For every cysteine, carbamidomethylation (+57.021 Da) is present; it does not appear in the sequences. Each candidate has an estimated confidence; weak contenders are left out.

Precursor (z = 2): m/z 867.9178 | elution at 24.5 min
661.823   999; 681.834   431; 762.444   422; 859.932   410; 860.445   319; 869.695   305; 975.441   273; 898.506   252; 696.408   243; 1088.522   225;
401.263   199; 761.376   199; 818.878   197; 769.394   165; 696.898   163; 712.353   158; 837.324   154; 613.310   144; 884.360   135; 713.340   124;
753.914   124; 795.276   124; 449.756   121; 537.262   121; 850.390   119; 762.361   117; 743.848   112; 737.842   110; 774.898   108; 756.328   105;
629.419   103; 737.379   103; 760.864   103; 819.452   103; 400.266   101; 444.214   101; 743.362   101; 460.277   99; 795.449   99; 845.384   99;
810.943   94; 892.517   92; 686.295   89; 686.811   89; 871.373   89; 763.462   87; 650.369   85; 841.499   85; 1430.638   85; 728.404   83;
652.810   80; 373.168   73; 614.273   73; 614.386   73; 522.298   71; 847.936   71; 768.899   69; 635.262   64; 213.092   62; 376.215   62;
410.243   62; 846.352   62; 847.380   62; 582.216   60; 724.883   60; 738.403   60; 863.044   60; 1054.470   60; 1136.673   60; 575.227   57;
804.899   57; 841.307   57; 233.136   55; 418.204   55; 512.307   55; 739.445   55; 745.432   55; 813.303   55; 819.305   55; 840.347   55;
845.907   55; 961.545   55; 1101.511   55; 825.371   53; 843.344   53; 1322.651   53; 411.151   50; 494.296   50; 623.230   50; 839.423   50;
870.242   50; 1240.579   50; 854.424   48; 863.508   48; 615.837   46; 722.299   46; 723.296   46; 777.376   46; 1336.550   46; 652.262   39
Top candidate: VDASSDFN(+0.98)GIDNVPKR, probability 60%; else other, probability 40%
Observed mass: 1733.821 Da
Assigned peaks: {"373.168": "b4", "400.266": "y3", "449.756": "y8++", "575.227": "b6", "681.834": "y12++", "722.299": "b7", "728.404": "y6", "760.864": "y14++", "819.305": "b8-H2O", "837.324": "b8", "841.499": "y7", "898.506": "y8"}

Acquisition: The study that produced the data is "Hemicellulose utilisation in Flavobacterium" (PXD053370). The specimen is from Flavobacterium sp. F52. The sample: strain: DSM2064 (UW101); material: whole cells; medium: minimal A medium with xyloglucan. The protein sample was treated with trypsin for digestion. For these measurements the instrument was Orbitrap Fusion.